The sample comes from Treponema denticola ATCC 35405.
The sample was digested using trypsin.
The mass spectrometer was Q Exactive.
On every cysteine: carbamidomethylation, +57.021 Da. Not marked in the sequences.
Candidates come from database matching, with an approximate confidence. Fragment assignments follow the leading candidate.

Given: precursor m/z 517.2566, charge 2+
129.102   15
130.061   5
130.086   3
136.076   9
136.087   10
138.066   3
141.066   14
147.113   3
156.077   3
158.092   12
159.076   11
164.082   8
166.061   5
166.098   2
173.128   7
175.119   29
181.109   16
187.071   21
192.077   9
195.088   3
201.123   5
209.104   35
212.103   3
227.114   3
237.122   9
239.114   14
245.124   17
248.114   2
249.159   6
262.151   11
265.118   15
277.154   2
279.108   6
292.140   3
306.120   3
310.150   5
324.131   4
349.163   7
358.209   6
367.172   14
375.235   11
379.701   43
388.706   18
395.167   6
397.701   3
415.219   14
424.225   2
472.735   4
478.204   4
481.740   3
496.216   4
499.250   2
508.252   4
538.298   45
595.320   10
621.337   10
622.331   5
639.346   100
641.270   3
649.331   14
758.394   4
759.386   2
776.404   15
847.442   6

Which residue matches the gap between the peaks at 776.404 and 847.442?
Observed 71.038, residue mass 71.037, matched to alanine (A).

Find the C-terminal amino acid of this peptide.
Arginine, written R.

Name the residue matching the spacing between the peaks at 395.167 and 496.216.
A residue mass of 101.048, that of threonine (T), matches the observed gap of 101.049.

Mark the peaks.
y1	175.119
y2	262.151
y3	375.235
y4	538.298
y5	639.346
y6	776.404
y6^2	388.706
y7	847.442
y7^2	424.225
y8^2	481.740
b2	187.071
b4	395.167
b5	496.216
y1-NH3	158.092
y2-NH3	245.124
y3-NH3	358.209
y5-H2O	621.337
y6-H2O	758.394
y6-NH3	759.386
y6-H2O^2	379.701
y7-H2O^2	415.219
y8-H2O^2	472.735
b5-H2O	478.204
b6-H2O	641.270
a2	159.076
a4	367.172
parent-H2O^2	508.252
IS-CO internal	173.128
AH-CO internal	181.109
IS internal	201.123
AH internal	209.104
TY-CO internal	237.122
HT internal	239.114
YI-CO internal	249.159
TY internal	265.118
YI internal	277.154
AHT-H2O internal	292.140
AHT internal	310.150
DAH internal	324.131
Y immonium	136.076

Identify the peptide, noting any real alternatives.
* ADAHTYISR 99%

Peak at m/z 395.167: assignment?
The peak at m/z 395.167 belongs to b4, i.e. the first 4 residues (ADAH), charge 1+.

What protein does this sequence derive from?
TldD/PmbA family protein (TDE_1293, Q73N62), residues 158 to 166.